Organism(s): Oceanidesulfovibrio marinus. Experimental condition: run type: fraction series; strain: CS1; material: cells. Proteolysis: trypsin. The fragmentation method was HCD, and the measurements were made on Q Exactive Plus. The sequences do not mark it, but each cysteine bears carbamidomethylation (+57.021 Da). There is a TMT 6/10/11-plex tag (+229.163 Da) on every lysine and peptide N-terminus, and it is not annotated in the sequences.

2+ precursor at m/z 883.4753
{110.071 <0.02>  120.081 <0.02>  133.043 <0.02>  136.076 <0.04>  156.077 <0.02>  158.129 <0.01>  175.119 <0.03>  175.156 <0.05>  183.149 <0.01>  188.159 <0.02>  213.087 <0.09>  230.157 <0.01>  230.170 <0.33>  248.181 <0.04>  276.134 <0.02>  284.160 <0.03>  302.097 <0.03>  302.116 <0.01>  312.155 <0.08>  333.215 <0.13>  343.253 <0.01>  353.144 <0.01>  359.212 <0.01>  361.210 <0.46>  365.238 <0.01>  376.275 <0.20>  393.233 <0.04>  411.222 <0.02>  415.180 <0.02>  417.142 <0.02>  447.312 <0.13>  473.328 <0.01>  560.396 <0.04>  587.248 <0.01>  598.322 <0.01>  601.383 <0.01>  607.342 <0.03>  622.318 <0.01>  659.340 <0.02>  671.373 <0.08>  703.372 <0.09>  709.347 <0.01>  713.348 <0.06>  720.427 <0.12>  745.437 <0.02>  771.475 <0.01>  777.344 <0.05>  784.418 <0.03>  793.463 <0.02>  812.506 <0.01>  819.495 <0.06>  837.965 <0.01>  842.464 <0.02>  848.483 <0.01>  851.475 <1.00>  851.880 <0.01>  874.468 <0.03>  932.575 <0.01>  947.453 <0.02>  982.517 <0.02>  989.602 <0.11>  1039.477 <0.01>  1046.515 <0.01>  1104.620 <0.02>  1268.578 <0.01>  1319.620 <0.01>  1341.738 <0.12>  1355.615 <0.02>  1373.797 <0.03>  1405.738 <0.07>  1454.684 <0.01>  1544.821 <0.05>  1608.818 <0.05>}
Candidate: MPGM[Oxidation]DGLVCIAK - confident, 99%
PTMs: oxidation on M4 | Monoisotopic mass: 1764.9342 Da | Error: +1.0 ppm | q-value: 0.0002 | Order not shown by the fragments: P2-M4
Assignments:
* 376.275 = y1 +K
* 447.312 = y2 +A
* 560.396 = y3 +I
* 720.427 = y4 +C
* 819.495 = y5 +V
* 932.575 = y6 +L
* 989.602 = y7 +G
* 1104.620 = y8 +D
* 1405.738 = y11 +PGM[Oxidation]
* 703.372 = y11^2
* 361.210 = b1 +M
* 777.344 = b5
* 947.453 = b7 +GL
* 1046.515 = b8 +V
* 1319.620 = b10 +CI
* 1341.738 = y11-CH4SO
* 671.373 = y11-CH4SO^2
* 598.322 = b4-CH4SO
* 713.348 = b5-CH4SO
* 982.517 = b8-CH4SO
* 333.215 = a1
* 851.475 = p-CH4SO^2
* 874.468 = p-H2O^2
* 302.116 = internal-PGM[Oxidation]
* 417.142 = internal-PGM[Oxidation]D
* 587.248 = internal-PGM[Oxidation]DGL
* 133.043 = imm(C(cam))
* 230.170 = intact tag